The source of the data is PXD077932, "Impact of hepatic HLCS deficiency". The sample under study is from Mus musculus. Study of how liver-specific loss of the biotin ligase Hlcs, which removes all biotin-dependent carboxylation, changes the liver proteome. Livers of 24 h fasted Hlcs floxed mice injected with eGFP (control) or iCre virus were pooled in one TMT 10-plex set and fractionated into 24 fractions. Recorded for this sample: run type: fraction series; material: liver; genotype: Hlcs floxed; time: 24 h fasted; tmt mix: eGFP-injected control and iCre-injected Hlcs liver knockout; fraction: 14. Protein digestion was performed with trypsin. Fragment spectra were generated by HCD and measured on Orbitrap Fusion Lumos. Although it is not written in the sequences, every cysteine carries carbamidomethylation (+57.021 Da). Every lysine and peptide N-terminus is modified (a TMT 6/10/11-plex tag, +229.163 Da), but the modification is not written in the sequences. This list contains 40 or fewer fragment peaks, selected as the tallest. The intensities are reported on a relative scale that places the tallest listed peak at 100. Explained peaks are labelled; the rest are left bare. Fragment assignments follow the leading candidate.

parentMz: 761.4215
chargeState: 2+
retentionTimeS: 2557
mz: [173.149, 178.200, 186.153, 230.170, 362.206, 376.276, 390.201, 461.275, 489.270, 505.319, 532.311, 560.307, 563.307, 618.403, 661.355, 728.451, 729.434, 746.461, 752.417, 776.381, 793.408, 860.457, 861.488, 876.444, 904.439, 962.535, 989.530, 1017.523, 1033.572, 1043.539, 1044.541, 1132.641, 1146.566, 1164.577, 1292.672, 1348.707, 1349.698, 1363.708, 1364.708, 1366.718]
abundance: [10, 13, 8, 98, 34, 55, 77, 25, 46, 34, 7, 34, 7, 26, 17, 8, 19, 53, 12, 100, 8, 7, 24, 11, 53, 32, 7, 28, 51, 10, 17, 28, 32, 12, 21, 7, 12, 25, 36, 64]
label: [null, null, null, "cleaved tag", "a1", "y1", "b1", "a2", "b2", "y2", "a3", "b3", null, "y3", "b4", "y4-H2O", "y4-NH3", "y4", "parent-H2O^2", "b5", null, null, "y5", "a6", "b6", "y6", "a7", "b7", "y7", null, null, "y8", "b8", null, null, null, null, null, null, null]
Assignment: CVATDQLEK
Estimated probability: 99%
Error: +0.7 ppm
Bond coverage: 8 of 8
Precursor neutral mass: 1520.828 Da
Residues whose order the peaks leave open: none